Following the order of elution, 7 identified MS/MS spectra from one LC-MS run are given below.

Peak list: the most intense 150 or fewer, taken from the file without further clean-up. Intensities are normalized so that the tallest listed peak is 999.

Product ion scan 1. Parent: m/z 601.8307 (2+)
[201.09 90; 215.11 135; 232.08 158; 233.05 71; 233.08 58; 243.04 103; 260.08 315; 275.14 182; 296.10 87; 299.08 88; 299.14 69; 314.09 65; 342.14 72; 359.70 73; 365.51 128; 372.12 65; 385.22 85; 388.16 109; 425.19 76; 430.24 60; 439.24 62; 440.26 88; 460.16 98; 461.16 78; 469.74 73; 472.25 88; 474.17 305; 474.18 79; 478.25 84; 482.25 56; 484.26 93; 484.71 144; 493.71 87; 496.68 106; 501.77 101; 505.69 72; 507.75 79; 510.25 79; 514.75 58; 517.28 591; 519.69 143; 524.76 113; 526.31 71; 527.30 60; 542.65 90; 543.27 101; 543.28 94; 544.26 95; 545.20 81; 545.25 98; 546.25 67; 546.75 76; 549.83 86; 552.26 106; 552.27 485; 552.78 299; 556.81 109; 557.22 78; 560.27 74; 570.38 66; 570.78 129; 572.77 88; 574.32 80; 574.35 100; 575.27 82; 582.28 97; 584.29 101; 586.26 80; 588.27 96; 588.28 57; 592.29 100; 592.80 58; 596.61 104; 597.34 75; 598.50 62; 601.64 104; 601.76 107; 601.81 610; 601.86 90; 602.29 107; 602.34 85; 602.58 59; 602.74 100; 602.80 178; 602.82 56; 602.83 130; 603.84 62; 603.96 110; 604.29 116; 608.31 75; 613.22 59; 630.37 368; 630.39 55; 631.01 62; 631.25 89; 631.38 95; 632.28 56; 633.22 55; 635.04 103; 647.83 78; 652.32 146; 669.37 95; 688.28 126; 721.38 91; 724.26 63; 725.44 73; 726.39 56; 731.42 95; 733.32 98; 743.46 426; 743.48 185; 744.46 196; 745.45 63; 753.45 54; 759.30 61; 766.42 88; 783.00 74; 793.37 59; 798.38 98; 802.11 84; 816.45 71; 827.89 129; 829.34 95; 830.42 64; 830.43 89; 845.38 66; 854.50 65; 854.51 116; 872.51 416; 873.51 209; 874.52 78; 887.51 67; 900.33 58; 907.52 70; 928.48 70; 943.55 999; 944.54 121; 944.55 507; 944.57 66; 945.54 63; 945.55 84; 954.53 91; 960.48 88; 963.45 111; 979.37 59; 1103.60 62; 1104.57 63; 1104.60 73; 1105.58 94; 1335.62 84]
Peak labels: 275.14 [y3], 517.28 [y4], 630.37 [y5], 743.46 [y6], 872.51 [y7], 943.55 [y8], 472.25 [y8²⁺], 1103.60 [y9], 552.27 [y9²⁺], 260.08 [b2], 460.16 [b4], 928.48 [b7], 201.09 [y2-NH3], 725.44 [y6-H2O], 854.51 [y7-H2O], 232.08 [a2], 592.80 [p-H2O²⁺], 873.51 [y7 13C], 944.54 [y8 13C]
Best hit: VC[Carbamidomethyl]AELIK[GG]GAK
P(correct): 99%
Source protein: 40S small subunit ribosomal protein uS10 (A0A7L5NSX9) | Observed mass: 1201.647 Da

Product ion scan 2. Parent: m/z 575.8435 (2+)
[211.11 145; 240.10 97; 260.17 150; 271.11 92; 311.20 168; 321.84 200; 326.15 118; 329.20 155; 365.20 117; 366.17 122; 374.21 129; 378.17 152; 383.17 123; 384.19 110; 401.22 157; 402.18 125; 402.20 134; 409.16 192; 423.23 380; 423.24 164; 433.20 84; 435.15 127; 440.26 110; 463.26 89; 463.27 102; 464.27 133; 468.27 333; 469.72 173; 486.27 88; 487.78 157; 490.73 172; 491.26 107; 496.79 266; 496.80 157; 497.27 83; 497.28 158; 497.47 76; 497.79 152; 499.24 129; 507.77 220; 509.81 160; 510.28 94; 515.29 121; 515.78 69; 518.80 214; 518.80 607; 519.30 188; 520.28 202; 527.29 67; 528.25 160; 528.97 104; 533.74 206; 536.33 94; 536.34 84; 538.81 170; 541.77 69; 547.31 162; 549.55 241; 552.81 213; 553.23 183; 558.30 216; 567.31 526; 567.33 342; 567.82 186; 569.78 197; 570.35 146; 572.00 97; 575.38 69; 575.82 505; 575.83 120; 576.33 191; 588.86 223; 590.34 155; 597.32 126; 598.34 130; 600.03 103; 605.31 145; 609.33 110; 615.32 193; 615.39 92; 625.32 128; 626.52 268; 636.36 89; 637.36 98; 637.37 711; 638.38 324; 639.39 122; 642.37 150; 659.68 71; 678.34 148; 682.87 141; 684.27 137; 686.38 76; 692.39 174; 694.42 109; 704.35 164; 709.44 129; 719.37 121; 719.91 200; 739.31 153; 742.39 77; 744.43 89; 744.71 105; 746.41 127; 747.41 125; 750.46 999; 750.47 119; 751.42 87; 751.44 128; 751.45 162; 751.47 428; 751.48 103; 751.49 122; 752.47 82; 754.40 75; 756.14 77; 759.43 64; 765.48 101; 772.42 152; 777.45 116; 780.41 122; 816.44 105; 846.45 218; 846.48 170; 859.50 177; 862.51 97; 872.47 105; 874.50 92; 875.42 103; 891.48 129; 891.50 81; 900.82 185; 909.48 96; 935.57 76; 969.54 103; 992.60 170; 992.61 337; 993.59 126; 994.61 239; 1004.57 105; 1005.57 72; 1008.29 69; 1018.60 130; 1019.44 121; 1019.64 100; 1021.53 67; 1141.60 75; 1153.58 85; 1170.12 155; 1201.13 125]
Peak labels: 260.17 [y2], 423.23 [y3], 536.33 [y4], 637.37 [y5], 750.46 [y6], 992.61 [y7], 401.22 [b3], 615.32 [b5], 891.48 [b7], 1004.57 [b8], 383.17 [b3-H2O], 597.32 [b5-H2O], 598.34 [b5-NH3], 874.50 [b7-NH3], 567.31 [p-H2O²⁺], 638.38 [y5 13C], 993.59 [y7 13C], 1005.57 [b8 13C]
Best hit: GTK[GG]LTLYLK
P(correct): 99%
Observed mass: 1149.672 Da

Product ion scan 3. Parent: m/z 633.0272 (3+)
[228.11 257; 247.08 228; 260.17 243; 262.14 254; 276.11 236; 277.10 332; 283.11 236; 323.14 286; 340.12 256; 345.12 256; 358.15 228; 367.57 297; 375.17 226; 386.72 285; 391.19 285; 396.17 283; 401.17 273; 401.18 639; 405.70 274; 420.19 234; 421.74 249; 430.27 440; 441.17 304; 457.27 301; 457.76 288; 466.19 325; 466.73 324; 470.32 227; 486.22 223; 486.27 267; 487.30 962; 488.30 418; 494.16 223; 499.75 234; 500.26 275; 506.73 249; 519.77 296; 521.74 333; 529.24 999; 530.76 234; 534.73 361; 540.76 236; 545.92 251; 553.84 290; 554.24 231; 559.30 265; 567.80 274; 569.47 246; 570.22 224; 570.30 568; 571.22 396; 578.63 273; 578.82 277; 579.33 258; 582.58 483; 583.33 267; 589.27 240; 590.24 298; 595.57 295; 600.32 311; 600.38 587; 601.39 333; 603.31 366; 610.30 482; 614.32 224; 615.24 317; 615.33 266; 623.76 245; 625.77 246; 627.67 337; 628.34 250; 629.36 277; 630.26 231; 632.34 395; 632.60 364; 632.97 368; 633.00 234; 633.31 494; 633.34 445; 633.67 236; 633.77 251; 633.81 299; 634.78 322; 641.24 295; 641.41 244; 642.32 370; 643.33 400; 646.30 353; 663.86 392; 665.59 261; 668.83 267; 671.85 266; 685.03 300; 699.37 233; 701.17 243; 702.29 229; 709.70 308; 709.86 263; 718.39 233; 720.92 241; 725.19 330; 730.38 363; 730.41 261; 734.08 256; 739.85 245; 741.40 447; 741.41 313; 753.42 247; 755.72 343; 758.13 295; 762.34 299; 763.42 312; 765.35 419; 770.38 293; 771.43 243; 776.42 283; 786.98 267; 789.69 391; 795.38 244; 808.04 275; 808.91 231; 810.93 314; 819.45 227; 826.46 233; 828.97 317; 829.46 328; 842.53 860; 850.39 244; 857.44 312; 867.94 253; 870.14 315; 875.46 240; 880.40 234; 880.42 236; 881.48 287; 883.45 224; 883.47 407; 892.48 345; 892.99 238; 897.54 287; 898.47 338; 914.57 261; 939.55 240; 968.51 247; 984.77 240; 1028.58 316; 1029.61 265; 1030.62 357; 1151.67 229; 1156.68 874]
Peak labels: 260.17 [y2], 430.27 [y4], 487.30 [y5], 600.38 [y6], 842.53 [y7], 457.27 [y8²⁺], 1028.58 [y9], 1156.68 [y10], 578.82 [y10²⁺], 628.34 [y11²⁺], 663.86 [y12²⁺], 828.97 [y15²⁺], 892.48 [y16²⁺], 642.32 [b6], 741.40 [b7], 470.32 [y5-NH3], 583.33 [y6-NH3], 340.12 [b3-NH3], 554.24 [b5-NH3], 819.45 [b15²⁺ or y15-H2O²⁺], 488.30 [y5 13C]
Best hit: IQDTLAVQDAK[GG]LGGLIK
P(correct): 98%
Source protein: Nop58p (Q4VG15) | Observed mass: 1896.060 Da

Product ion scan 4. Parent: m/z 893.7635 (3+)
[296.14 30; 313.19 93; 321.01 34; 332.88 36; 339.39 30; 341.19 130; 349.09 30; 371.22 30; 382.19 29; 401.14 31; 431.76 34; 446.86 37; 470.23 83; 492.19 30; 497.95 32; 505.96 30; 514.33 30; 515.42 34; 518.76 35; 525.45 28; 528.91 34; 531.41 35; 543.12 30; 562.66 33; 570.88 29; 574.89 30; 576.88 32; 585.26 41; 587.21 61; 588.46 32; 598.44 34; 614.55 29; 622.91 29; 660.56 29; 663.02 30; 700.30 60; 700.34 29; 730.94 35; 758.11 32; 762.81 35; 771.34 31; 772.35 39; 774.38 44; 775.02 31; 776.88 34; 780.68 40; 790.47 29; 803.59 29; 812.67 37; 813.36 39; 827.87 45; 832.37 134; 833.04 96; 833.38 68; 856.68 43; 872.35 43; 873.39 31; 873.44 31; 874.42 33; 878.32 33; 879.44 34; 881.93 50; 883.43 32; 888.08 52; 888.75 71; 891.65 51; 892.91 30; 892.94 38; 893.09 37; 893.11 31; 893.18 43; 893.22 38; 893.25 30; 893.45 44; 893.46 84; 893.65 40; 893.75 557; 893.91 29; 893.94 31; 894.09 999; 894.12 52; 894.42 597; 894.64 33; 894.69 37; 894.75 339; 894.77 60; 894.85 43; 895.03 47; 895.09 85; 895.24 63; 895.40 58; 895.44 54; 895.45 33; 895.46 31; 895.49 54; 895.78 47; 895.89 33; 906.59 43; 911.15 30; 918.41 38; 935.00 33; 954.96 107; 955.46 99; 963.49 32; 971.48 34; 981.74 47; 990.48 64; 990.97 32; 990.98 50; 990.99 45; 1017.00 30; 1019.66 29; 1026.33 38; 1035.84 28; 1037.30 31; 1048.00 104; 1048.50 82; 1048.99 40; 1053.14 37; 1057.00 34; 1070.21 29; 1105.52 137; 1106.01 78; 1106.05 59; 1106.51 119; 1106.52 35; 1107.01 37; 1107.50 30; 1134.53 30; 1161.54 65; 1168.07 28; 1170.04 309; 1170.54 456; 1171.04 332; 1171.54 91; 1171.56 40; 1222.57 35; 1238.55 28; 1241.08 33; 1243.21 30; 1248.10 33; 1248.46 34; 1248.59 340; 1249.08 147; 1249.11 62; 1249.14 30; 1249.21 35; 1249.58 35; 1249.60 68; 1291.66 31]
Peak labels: 371.22 [y3], 954.96 [y16²⁺], 990.48 [y17²⁺], 1048.00 [y18²⁺], 1170.54 [y20²⁺], 341.19 [b4], 470.23 [b5], 585.26 [b6], 771.34 [b8], 918.41 [b9], 1105.52 [y19²⁺ or a11], 888.08 [p-H2O³⁺]
Best hit: AIGVEDDAFNTFFSETGAGK[GG]HVPR
P(correct): 90%
Observed mass: 2678.269 Da

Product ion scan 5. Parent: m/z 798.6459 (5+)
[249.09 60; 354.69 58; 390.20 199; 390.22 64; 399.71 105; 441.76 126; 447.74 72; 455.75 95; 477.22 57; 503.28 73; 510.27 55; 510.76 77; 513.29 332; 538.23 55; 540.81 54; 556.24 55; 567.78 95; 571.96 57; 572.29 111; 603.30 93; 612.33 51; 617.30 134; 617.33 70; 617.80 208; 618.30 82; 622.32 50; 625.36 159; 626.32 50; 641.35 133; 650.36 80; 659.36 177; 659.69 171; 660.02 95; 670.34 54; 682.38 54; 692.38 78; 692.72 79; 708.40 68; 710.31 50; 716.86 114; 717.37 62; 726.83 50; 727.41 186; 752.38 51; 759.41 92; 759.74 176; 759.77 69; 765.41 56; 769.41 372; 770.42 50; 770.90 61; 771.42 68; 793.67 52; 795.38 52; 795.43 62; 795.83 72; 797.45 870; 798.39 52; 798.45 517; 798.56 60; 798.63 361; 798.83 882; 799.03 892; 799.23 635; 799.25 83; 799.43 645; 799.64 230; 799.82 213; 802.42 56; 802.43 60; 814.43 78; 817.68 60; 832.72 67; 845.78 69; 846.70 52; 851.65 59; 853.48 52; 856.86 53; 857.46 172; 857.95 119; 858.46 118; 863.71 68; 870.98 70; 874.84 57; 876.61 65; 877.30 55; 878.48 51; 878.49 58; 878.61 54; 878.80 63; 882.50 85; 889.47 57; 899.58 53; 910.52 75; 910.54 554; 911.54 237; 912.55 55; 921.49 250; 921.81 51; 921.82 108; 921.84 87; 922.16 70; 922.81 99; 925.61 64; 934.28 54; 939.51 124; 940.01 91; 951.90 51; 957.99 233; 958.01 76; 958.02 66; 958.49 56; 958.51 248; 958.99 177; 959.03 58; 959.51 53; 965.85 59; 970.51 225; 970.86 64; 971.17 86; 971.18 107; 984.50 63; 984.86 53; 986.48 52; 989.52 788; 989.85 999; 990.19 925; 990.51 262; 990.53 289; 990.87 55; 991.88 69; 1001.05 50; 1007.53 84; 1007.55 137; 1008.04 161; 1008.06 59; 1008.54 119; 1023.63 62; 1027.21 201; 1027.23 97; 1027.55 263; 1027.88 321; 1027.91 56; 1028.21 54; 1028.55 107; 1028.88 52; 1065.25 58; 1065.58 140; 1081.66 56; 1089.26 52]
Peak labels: 513.29 [y4], 641.35 [y5], 769.41 [y6], 882.50 [y7], 441.76 [y7²⁺], 957.99 [y18²⁺], 1007.55 [y19²⁺], 989.85 [y27³⁺], 625.36 [b6], 910.54 [b9], 455.75 [b9²⁺], 1023.63 [b10], 626.32 [b6 13C], 770.42 [y6 13C], 911.54 [b9 13C]
Best hit: NGRLALTALLGFEVQRHVVGGSPLANLADHLQQPLQR
P(correct): 99%
Source protein: Chloroplast light-harvesting complex I protein (Lhca4, A8HPC1) | Observed mass: 3988.193 Da

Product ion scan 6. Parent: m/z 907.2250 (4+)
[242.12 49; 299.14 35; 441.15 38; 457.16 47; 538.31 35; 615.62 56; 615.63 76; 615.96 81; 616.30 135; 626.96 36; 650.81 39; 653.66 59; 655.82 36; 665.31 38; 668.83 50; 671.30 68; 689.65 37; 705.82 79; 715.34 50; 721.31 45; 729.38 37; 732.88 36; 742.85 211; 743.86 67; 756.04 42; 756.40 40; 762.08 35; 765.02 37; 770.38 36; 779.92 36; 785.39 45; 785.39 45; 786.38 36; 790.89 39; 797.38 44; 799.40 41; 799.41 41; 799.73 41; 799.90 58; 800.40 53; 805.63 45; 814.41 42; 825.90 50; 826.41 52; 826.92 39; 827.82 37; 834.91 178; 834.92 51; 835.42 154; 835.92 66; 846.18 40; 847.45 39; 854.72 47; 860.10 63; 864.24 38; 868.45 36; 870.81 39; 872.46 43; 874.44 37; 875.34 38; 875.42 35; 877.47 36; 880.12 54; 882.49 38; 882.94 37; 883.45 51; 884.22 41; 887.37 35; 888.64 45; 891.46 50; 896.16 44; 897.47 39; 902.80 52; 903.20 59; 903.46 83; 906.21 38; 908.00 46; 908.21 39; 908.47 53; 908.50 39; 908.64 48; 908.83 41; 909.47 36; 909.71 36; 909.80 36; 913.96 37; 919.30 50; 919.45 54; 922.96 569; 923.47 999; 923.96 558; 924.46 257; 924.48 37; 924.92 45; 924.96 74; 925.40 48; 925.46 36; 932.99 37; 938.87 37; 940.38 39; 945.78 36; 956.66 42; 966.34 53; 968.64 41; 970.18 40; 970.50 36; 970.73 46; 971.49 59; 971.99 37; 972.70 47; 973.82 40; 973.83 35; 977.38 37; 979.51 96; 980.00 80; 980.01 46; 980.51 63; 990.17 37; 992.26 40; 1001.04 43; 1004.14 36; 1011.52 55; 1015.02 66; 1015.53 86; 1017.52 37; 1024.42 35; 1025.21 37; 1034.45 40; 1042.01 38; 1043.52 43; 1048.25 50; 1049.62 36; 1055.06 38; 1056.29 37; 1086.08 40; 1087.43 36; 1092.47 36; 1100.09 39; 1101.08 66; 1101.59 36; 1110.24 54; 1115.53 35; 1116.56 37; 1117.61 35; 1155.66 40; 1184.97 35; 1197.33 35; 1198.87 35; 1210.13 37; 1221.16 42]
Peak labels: 538.31 [y4], 756.40 [y6], 903.46 [y7], 923.47 [y16²⁺], 1015.53 [y18²⁺], 299.14 [b3], 814.41 [b7], 742.85 [b14²⁺], 834.91 [b16²⁺], 615.96 [y10²⁺ or y16³⁺], 979.51 [y17²⁺ or b19-H2O²⁺]
Best hit: QGLDMLRPVGTC[Carbamidomethyl]VGIALPPGEFSVDLFSMILHR
P(correct): 90%
Source protein: alcohol dehydrogenase (Adh, B8QU18) | Observed mass: 3624.871 Da

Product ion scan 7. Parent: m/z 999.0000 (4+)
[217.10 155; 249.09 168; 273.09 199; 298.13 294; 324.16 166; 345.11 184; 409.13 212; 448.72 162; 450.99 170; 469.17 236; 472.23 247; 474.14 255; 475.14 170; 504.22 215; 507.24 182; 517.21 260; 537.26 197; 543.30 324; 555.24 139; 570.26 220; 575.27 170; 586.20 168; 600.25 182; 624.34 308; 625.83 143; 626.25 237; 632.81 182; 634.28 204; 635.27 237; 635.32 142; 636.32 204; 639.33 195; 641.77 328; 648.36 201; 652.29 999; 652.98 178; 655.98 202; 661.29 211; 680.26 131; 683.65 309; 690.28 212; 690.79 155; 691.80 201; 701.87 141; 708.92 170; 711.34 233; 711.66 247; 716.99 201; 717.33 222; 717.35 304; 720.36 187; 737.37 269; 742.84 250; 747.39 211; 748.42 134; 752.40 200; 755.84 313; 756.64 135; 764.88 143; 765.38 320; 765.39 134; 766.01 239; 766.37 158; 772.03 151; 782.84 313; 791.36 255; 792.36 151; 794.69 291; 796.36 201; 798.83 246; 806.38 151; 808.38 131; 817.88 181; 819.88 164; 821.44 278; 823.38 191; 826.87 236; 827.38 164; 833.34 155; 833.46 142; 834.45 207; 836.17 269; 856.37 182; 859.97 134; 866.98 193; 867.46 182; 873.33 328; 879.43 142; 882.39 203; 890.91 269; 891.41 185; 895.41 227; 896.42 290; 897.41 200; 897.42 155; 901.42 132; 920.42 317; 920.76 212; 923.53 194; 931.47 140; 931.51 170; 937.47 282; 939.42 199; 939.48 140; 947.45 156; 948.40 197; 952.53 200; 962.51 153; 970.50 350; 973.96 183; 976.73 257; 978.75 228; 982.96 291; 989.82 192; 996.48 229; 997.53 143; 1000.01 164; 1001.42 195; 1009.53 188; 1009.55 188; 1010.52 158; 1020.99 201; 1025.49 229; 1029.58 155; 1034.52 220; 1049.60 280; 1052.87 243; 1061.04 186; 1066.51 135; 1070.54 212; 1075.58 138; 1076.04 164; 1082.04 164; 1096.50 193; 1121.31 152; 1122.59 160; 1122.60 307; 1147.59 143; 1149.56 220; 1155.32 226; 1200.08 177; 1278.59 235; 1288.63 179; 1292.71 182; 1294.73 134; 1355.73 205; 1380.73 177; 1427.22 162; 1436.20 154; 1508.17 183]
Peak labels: 555.24 [y4], 652.29 [y5], 765.38 [y6], 896.42 [y7], 1009.53 [y8], 1122.60 [y9], 1292.71 [y11], 948.40 [b10], 755.84 [b16²⁺], 791.36 [b17²⁺], 890.91 [b20²⁺], 947.45 [b21²⁺], 982.96 [b22²⁺], 1436.20 [b31²⁺], 537.26 [y4-H2O], 634.28 [y5-H2O], 747.39 [y6-H2O], 879.43 [y7-NH3], 474.14 [b4-H2O], 873.33 [b9-H2O], 1001.42 [b11-H2O], 249.09 [a2], 635.27 [y5-NH3 or b13²⁺], 897.41 [y7 13C]
Best hit: EM[Oxidation]QSEAGAAGALHGALAAGAIATTFTASQGLLLMIPNMYK
P(correct): 90%
Source protein: Pyruvate dehydrogenase [NADP(+)], mitochondrial (PNO, Q94IN5) | Observed mass: 3991.971 Da

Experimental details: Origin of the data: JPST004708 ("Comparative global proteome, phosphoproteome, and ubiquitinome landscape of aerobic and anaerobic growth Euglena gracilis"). The analysed material came from Euglena gracilis. Guanidine lysis, reduction/alkylation, methanol/chloroform precipitation, Trypsin/Lys-C digestion; K-epsilon-GG peptide immunoaffinity enrichment; nanoElute 2 LC with timsTOF HT, 60 min DDA, FragPipe search. Recorded for this sample: strain: NIES-48; material: cells; treatment: anaerobic (sealed, dark, no shaking, 2 days); medium: nitrogen-free modified Cramer-Myers medium pH 3.5; extract: K-epsilon-GG ubiquitin remnant peptide enrichment; method: timsTOF HT, 60 min gradient, DDA. Digested with trypsin. Low-resolution MS/MS; allow 0.5 m/z on fragment masses.